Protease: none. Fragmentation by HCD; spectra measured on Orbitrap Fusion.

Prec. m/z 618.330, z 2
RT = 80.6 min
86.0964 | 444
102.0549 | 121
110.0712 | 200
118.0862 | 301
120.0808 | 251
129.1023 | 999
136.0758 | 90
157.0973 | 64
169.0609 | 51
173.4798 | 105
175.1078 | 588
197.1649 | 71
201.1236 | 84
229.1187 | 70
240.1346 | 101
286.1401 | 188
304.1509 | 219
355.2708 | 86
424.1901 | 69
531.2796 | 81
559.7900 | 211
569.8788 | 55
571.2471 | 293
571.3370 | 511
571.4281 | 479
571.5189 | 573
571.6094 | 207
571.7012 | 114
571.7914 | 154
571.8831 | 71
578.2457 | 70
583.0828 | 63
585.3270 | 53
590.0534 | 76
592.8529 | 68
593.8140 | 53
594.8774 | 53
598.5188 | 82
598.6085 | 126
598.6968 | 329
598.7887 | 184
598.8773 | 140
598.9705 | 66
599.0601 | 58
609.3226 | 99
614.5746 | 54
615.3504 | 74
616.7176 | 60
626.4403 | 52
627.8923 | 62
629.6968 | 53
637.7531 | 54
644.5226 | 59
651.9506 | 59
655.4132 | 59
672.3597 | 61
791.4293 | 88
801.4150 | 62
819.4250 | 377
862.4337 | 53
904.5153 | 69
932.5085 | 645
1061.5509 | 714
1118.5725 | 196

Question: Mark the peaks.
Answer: 86.0964 L/I immonium, 102.0549 E immonium, 118.0862 y1, 120.0808 F immonium, 157.0973 y2-H2O, 175.1078 y2, 201.1236 internal LD-CO, 229.1187 internal LD, 286.1401 y3-H2O, 304.1509 y3, 355.2708 b3, 531.2796 b9²⁺, 559.7900 b10²⁺, 585.3270 b5, 609.3226 p-H2O²⁺, 672.3597 b6, 791.4293 a7, 801.4150 b7-H2O, 819.4250 b7, 904.5153 a8, 932.5085 b8, 1061.5509 b9, 1118.5725 b10

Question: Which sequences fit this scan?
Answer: KILDDSFIEGV - confident, 99%